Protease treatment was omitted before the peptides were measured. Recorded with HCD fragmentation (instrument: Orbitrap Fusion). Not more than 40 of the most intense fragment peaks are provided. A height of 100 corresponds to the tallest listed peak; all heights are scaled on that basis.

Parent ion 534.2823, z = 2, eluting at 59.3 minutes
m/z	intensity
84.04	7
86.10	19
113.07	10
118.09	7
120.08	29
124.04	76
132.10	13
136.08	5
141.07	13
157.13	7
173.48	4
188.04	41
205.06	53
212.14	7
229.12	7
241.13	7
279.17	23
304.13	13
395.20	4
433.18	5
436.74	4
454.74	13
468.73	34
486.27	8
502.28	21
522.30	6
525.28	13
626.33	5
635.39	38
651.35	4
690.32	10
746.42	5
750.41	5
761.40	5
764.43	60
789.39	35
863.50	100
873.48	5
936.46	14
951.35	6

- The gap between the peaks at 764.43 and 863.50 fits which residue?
  Subtraction gives 99.07, which matches the residue mass of valine (V) (99.07).

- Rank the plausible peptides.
  GM[Oxidation]VETRVFL
Posterior probability: 0.99

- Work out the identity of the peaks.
  863.50 is y7, 764.43 is y6, 205.06 is b2, 635.39 is y5, 789.39 is b7, 468.73 is b8(2+), 120.08 is Imm-F, 279.17 is y2, 502.28 is precursor-64(2+), 86.10 is Imm-L/I, 936.46 is b8, 141.07 is b2-64, 304.13 is b3, 525.28 is precursor-18(2+), 132.10 is y1, 690.32 is b6, 486.27 is VETR internal, 229.12 is VE internal, 84.04 is Imm-E-18, 746.42 is y6-18, 626.33 is b6-64, 433.18 is b4, 761.40 is a7, 395.20 is b7(2+)

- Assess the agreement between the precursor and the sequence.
  The error is +1.8 ppm, given a calculated m/z of 534.2813.

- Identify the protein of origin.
  Guanine nucleotide-binding protein subunit alpha-13 (GNA13, Q14344), residues 135 to 143.

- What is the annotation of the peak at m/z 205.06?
  At m/z 205.06 the ion is b2, which denotes the first 2 residues (GM), charge 1+.

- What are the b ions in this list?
  b2, b3, b4, b6, b7 and b8.